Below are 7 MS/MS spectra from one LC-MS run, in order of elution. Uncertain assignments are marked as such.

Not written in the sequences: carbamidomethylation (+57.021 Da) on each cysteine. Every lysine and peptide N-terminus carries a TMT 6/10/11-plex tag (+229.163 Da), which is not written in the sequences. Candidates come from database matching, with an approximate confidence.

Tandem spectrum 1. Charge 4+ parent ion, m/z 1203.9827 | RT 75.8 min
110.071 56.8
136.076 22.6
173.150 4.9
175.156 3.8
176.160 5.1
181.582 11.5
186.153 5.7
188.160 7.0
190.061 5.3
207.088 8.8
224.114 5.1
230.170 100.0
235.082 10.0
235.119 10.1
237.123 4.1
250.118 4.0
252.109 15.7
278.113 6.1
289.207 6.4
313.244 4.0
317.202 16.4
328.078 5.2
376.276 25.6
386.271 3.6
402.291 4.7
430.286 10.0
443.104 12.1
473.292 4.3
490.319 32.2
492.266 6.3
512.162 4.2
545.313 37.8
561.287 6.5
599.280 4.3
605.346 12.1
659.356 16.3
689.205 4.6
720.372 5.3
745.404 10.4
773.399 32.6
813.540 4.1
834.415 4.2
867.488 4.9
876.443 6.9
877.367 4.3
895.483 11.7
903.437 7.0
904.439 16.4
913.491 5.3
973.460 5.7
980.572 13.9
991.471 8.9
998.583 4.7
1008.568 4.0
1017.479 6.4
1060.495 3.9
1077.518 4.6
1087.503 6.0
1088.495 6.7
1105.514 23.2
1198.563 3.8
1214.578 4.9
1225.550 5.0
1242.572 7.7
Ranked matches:
  SIDNNMSNHPS(+79.97)DDDYTYNYGNINHNENSYNS(+79.97)NDDNK (leaning)
Fragment matches: 376.276 y1, 490.319 y2, 605.346 y3, 720.372 y4, 834.415 y5, 317.202 b1, 430.286 b2, 545.313 b3, 659.356 b4, 773.399 b5, 904.439 b6, 991.471 b7, 1105.514 b8, 1242.572 b9, 473.292 y2-NH3, 903.437 y6-H3PO4, 1017.479 y7-H3PO4, 973.460 b7-H2O, 1087.503 b8-H2O, 1088.495 b8-NH3, 1225.550 b9-NH3, 877.367 b14-H3PO4++, 289.207 a1, 402.291 a2, 745.404 a5, 876.443 a6, 1077.518 a8, 1214.578 a9, 224.114 internal NH-CO, 235.119 internal HP, 250.118 internal YN-CO, 252.109 internal NH, 278.113 internal YN, 110.071 imm. H, 136.076 imm. Y, 230.170 whole tag

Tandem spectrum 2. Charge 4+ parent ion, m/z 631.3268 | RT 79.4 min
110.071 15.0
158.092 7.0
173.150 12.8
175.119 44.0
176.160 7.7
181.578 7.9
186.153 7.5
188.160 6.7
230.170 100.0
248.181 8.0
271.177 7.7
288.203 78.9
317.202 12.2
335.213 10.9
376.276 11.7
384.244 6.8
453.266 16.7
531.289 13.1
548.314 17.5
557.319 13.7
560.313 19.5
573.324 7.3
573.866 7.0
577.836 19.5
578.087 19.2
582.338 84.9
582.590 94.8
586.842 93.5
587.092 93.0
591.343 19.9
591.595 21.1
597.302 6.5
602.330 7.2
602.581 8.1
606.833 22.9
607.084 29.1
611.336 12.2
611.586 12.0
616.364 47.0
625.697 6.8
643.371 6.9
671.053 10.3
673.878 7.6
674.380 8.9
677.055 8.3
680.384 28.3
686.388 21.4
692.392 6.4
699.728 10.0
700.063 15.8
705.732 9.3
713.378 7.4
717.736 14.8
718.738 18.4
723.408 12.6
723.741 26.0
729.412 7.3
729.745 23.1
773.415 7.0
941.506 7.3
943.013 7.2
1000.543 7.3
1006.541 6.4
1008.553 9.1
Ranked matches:
  PGS(+79.97)TKS(+79.97)DTKLENEIR (tentative)
  PGS(+79.97)T(+79.97)KSDTKLENEIR (tentative)
Fragment matches for the leading candidate: 175.119 y1, 288.203 y2, 531.289 y4, 773.415 y6, 616.364 y8++, 673.878 y9++, 384.244 b2, 158.092 y1-NH3, 271.177 y2-NH3, 453.266 b3-H3PO4, 597.302 b7-H3PO4++, 606.833 prec-H3PO4++++, 230.170 whole tag, 607.084 prec-H3PO4++++ isotope, 674.380 y9++ isotope

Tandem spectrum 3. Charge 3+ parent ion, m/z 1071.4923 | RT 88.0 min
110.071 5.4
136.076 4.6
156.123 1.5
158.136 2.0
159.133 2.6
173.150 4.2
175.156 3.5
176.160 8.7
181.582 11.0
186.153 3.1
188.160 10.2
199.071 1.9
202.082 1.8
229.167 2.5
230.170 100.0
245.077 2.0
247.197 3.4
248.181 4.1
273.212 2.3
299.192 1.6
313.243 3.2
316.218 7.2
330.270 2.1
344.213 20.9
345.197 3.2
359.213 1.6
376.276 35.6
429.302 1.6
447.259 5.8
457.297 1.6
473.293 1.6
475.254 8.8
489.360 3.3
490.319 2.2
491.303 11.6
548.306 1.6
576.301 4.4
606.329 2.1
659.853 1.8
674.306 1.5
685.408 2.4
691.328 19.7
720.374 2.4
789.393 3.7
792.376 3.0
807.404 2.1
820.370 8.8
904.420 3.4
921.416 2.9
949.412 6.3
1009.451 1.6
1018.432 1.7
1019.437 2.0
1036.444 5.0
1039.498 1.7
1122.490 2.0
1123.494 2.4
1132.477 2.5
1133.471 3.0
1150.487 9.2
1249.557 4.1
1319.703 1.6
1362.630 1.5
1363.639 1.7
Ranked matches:
  NMTDEESNVISMSEGKDS(+79.97)NDDK (tentative)
  NMTDEESNVIS(+79.97)MSEGKDSNDDK (doubtful)
  NMTDEESNVISMS(+79.97)EGKDSNDDK (doubtful)
Fragment matches for the leading candidate: 376.276 y1, 491.303 y2, 606.329 y3, 720.374 y4, 344.213 b1, 475.254 b2, 576.301 b3, 691.328 b4, 820.370 b5, 949.412 b6, 1036.444 b7, 1150.487 b8, 1249.557 b9, 1362.630 b10, 473.293 y2-H2O, 789.393 y5-H3PO4, 904.420 y6-H3PO4, 659.853 y8-H3PO4++, 674.306 b4-NH3, 1018.432 b7-H2O, 1132.477 b8-H2O, 1133.471 b8-NH3, 316.218 a1, 447.259 a2, 548.306 a3, 792.376 a5, 921.416 a6, 1122.490 a8, 202.082 internal SN, 245.077 internal DE, 230.170 whole tag, 1019.437 b7-H2O isotope, 1123.494 a8 isotope, 1363.639 b10 isotope

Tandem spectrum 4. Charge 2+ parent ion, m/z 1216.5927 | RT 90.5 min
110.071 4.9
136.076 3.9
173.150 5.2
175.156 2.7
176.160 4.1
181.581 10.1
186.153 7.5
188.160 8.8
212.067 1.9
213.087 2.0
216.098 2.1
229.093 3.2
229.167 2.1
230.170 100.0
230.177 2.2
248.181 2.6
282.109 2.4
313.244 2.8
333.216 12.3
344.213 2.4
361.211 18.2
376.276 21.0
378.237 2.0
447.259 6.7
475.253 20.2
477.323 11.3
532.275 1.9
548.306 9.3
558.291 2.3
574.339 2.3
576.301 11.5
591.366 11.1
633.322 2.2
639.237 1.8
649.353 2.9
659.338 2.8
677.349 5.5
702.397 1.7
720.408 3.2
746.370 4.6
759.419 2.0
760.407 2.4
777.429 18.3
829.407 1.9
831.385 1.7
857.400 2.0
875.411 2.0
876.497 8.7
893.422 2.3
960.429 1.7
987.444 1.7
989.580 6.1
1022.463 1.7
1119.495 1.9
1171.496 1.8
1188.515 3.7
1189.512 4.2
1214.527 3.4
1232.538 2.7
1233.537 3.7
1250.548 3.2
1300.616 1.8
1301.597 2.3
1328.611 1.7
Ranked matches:
  MNTTS(+79.97)EENNILVGENTK (fairly confident)
Calculated monoisotopic mass: 2431.1708 Da
Fragment matches: 376.276 y1, 477.323 y2, 591.366 y3, 720.408 y4, 777.429 y5, 876.497 y6, 989.580 y7, 361.211 b1, 475.253 b2, 576.301 b3, 677.349 b4, 574.339 y3-NH3, 702.397 y4-H2O, 759.419 y5-H2O, 760.407 y5-NH3, 558.291 b3-H2O, 659.338 b4-H2O, 746.370 b5-H3PO4, 875.411 b6-H3PO4, 1232.538 b9-H3PO4, 333.216 a1, 447.259 a2, 548.306 a3, 649.353 a4, 216.098 internal NT, 229.093 internal NN, 230.170 whole tag, 1233.537 b9-H3PO4 isotope

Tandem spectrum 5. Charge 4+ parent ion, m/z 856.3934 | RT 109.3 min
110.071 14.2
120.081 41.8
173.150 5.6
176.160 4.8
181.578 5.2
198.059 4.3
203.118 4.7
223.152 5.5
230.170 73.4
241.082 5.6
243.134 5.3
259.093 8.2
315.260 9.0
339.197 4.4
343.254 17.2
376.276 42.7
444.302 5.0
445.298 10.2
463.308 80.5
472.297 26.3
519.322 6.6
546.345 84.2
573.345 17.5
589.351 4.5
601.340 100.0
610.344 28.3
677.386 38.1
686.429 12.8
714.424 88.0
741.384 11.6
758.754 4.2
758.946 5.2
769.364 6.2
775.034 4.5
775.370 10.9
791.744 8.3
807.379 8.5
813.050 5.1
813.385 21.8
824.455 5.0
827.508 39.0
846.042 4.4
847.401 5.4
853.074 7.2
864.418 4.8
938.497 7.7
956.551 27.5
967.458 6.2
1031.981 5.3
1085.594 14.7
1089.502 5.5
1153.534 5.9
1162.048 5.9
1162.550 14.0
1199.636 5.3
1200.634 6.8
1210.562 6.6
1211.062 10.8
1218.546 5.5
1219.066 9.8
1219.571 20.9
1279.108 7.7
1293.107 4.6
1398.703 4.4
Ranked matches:
  LEEIIEENES(+79.97)HTERTEGDNFMM(+15.99)SK (tentative)
  LEEIIEENESHT(+79.97)ERTEGDNFMM(+15.99)SK (doubtful)
  LEEIIEENESHTERT(+79.97)EGDNFMM(+15.99)SK (doubtful)
Fragment matches for the leading candidate: 376.276 y1, 463.308 y2, 610.344 y3, 741.384 y4, 343.254 b1, 472.297 b2, 601.340 b3, 714.424 b4, 827.508 b5, 956.551 b6, 1085.594 b7, 1199.636 b8, 1153.534 b17++, 445.298 y2-H2O, 223.152 y2-H2O++, 546.345 y3-CH4SO, 677.386 y4-CH4SO, 824.455 y5-CH4SO, 938.497 y6-CH4SO, 1162.048 b18-H3PO4++, 1219.066 b19-H3PO4++, 315.260 a1, 444.302 a2, 573.345 a3, 686.429 a4, 241.082 internal EE-H2O, 243.134 internal EI, 259.093 internal EE, 110.071 imm. H, 120.081 imm. F, 230.170 whole tag, 1162.550 b18-H3PO4++ isotope, 1200.634 b8 isotope, 1219.571 b19-H3PO4++ isotope

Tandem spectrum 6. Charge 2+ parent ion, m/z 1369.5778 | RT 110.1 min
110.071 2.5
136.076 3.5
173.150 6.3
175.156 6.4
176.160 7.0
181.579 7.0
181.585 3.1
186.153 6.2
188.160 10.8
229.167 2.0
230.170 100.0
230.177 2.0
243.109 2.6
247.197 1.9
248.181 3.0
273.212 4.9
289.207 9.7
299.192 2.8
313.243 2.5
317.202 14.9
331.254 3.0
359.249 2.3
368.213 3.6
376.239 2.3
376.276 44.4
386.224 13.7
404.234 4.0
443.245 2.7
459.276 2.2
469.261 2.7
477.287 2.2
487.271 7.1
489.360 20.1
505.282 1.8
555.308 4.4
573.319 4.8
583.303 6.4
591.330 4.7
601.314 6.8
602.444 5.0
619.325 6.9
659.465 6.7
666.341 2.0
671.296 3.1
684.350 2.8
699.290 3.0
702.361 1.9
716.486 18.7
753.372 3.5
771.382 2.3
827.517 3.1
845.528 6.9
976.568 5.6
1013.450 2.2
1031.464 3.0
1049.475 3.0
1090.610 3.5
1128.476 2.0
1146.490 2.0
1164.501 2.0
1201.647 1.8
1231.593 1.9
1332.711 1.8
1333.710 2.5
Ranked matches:
  SSTNM(+15.99)S(+79.97)Y(+79.97)DDNQNMEGGLLK (leaning)
  SST(+79.97)NM(+15.99)SY(+79.97)DDNQNMEGGLLK (doubtful)
  SST(+79.97)NM(+15.99)S(+79.97)YDDNQNMEGGLLK (doubtful)
Fragment matches for the leading candidate: 376.276 y1, 489.360 y2, 602.444 y3, 659.465 y4, 716.486 y5, 845.528 y6, 976.568 y7, 1090.610 y8, 1332.711 y10, 317.202 b1, 404.234 b2, 505.282 b3, 619.325 b4, 359.249 y1-NH3, 827.517 y6-H2O, 1201.647 y9-NH3, 386.224 b2-H2O, 487.271 b3-H2O, 601.314 b4-H2O, 702.361 b5-CH4SO, 289.207 a1, 376.239 a2, 477.287 a3, 591.330 a4, 243.109 internal NQ, 136.076 imm. Y, 230.170 whole tag, 1333.710 y10 isotope

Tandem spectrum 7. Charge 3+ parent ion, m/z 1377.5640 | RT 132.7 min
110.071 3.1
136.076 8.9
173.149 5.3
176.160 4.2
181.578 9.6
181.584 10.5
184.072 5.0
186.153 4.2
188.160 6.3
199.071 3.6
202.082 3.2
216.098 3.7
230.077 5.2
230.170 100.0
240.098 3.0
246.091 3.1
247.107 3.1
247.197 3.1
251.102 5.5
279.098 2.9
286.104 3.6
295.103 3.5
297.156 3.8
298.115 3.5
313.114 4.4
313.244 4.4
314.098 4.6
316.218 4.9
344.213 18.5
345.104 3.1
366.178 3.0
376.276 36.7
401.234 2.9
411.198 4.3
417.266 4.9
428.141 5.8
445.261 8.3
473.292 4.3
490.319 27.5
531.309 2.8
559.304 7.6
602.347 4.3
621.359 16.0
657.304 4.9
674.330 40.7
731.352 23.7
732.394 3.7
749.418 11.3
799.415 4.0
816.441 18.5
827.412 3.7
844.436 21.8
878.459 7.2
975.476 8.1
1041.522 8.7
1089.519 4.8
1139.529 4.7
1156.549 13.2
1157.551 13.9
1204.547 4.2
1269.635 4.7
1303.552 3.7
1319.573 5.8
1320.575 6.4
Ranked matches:
  NTNDGLMNDDMNSQYDS(+79.97)ENS(+79.97)NLIDYEQMNK (doubtful)
  NTNDGLMNDDMNS(+79.97)QYDS(+79.97)ENSNLIDYEQMNK (doubtful)
  NTNDGLMNDDMNS(+79.97)QYDSENS(+79.97)NLIDYEQMNK (doubtful)
  NTNDGLMNDDMNSQY(+79.97)DSENS(+79.97)NLIDYEQMNK (doubtful)
Fragment matches for the leading candidate: 376.276 y1, 490.319 y2, 621.359 y3, 749.418 y4, 878.459 y5, 1041.522 y6, 1156.549 y7, 1269.635 y8, 344.213 b1, 445.261 b2, 559.304 b3, 674.330 b4, 731.352 b5, 844.436 b6, 975.476 b7, 1089.519 b8, 1204.547 b9, 1319.573 b10, 473.292 y2-NH3, 732.394 y4-NH3, 1139.529 y7-NH3, 657.304 b4-NH3, 827.412 b6-NH3, 316.218 a1, 417.266 a2, 531.309 a3, 816.441 a6, 184.072 internal NS-H2O, 202.082 internal NS, 216.098 internal TN, 230.077 internal ND, 246.091 internal MN, 251.102 internal YD-CO, 279.098 internal YD, 345.104 internal NDD, 136.076 imm. Y, 230.170 whole tag, 1157.551 y7 isotope, 1320.575 b10 isotope

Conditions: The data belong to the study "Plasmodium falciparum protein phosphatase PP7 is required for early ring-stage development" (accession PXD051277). Species: Plasmodium falciparum 3D7. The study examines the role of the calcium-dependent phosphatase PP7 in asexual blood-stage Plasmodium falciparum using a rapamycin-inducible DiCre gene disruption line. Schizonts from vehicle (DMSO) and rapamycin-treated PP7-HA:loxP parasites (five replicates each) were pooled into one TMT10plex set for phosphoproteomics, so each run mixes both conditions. Sample conditions: strain: 3D7 DiCre PP7-HA:loxP; material: schizonts (saponin-lysed parasite pellet); medium: RPMI 1640 with Albumax II in human erythrocytes; extract: SMOAC phosphopeptide enrichment, basic reversed-phase fractionation; tmt channels: vehicle (DMSO) vs rapamycin-induced PP7 disruption, 5 each; fraction: fraction 4. The proteins had been digested by trypsin. Acquisition details: instrument Orbitrap Eclipse, fragmentation HCD.